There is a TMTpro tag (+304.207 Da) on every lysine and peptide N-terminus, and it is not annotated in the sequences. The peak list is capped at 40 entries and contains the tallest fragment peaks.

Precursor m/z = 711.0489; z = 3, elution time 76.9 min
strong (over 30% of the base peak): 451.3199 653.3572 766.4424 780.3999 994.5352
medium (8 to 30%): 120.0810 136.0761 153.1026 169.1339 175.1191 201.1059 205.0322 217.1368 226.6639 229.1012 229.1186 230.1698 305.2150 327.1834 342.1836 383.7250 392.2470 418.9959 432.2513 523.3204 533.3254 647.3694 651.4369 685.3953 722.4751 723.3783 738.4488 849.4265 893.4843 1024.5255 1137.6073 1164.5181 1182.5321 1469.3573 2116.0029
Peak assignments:
ion	m/z
imm. F	120.08
imm. Y	136.08
y1	175.12
internal PM-CO	201.11
internal PM	229.10
cleaved tag	305.22
internal LPM	342.18
b1	392.25
b3	653.36
y7	723.38
a4	738.45
b4	766.44
y8	780.40
y9	893.48
b6	994.54
y10	1024.53
y11	1137.61
Shortlist:
1. SFNLPMLMLGGGGYTIR (confident, 99%)
Modified residues: only the fixed ones | Molecular formula: C90[13C]7H156N22[15N]2O25S2 | Matched intensity: 64% | Bonds covered: 9 of 16 | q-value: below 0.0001 | From protein: Histone deacetylase 1 (HDAC1, Q13547) | Protein positions: 290-306

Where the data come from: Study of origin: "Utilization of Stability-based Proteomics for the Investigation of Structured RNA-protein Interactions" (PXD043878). Organism: Homo sapiens. Digestion enzyme: trypsin. The instrument was Orbitrap Exploris 480, and the fragmentation method was HCD.